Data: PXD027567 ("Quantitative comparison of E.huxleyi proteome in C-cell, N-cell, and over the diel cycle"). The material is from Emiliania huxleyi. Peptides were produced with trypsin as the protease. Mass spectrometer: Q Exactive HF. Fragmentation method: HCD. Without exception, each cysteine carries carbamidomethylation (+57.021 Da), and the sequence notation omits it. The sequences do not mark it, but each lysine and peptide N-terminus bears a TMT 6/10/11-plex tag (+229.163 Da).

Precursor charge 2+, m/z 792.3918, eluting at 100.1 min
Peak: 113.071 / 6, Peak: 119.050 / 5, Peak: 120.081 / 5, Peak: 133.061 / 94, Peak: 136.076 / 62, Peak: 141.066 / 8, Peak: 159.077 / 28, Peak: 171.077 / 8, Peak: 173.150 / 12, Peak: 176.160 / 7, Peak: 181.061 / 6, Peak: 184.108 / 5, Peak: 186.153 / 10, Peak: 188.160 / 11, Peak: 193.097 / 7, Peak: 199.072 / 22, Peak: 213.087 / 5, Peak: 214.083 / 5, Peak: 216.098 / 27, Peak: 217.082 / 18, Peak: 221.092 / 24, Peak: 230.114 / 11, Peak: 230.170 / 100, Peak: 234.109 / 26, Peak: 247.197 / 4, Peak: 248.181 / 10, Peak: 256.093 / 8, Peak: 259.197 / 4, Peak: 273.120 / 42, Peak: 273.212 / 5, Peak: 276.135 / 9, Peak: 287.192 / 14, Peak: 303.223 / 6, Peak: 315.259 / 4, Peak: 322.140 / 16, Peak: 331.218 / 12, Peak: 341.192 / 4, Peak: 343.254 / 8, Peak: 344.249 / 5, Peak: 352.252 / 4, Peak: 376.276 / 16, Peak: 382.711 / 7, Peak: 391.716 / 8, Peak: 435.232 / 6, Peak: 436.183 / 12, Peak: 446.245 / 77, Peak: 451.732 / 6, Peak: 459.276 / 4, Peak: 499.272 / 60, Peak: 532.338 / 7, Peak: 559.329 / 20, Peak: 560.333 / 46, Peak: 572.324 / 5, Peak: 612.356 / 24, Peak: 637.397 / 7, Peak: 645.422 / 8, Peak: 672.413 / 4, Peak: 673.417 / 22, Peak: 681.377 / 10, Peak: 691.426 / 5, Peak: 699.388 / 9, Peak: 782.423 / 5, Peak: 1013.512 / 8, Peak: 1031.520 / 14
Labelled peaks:
133.061  y1 +N
234.109  y2 +T
287.192  b1 +G
499.272  b3 +PD
612.356  b4 +I
699.388  b5 +S
1031.520  b9
216.098  y2-H2O
217.082  y2-NH3
273.120  y3-H2O
436.183  y4-H2O
681.377  b5-H2O
782.423  b6-H2O
1013.512  b9-H2O
259.197  a1
141.066  int. GT-H2O
159.077  int. GT
193.097  int. YG-CO
213.087  int. PD
221.092  int. YG
322.140  int. YGT
136.076  Imm-Y
230.170  whole tag
Matches: {"GPDISTSSGVYGTN": "very high"}
Modifications: only the fixed ones; Chemical formula: C64[13C]4H107N16[15N]O26; Theoretical neutral mass: 1582.7678 Da; Precursor error: +0.8 ppm; Explained intensity: 58%; Protein match: Pyruvate dehydrogenase E1 component subunit alpha (EMIHUDRAFT_359239, R1BDS5); Peptide ends: one end was not made by the enzyme